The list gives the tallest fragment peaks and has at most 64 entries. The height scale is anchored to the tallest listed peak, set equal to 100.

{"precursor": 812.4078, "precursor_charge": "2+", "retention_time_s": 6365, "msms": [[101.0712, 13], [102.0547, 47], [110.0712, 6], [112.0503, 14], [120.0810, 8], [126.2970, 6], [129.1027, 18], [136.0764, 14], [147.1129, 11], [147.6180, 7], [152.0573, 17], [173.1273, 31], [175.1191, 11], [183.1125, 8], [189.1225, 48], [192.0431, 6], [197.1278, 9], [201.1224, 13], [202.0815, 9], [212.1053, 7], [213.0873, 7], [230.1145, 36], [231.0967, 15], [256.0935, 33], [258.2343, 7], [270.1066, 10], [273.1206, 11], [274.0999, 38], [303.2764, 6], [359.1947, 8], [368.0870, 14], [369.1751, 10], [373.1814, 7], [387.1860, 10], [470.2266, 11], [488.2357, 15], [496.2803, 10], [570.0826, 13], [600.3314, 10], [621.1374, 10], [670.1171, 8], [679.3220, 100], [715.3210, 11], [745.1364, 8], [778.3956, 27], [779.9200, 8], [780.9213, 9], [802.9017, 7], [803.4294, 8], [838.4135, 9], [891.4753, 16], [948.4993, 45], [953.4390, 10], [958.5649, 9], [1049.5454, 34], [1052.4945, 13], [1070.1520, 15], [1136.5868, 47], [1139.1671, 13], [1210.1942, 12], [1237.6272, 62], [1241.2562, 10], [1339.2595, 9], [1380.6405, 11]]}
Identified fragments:
- 175.1191: y1+
- 679.3220: y5+
- 778.3956: y6+
- 891.4753: y7+
- 948.4993: y8+
- 1049.5454: y9+
- 1136.5868: y10+
- 1237.6272: y11+
- 274.0999: b3+
- 387.1860: b4+
- 488.2357: b5+
- 256.0935: b3-H2O+
- 369.1751: b4-H2O+
- 470.2266: b5-H2O+
- 715.3210: b8-H2O+
- 359.1947: a4+
- 197.1278: internal VP
- 102.0547: E immonium
- 120.0810: F immonium
Best candidate: N[Deamidated]SALTSTGLVPFMER
Reliability: fairly confident
Modified residues: deamidation on N1
Formula: C70H114N18O24S
Error: +2.2 ppm
Cleavages seen: 9 of 14
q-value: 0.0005
Order not shown by the fragments: N1-A3, P11-E14

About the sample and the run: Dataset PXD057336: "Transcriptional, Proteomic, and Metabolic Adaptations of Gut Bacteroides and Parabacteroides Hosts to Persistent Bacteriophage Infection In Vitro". Proteolysis was carried out with trypsin. Fragmentation by HCD; spectra measured on Orbitrap Exploris 480.